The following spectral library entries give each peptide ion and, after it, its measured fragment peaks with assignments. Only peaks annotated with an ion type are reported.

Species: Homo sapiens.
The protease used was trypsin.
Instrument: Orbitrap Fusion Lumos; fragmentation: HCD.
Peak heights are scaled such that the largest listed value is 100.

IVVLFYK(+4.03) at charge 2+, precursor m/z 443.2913
| 185.165 | 83 | a2,
| 213.159 | 53 | b2,
| 283.144 | 2 | int(FY-CO),
| 311.140 | 2 | int(FY),
| 312.228 | 6 | b3,
| 314.201 | 8 | y2,
| 360.227 | 6 | int(VLF),
| 461.269 | 22 | y3,
| 523.292 | 3 | int(VLFY),
| 574.353 | 21 | y4,
| 673.422 | 100 | y5,
| 772.488 | 30 | y6
Probability: 99%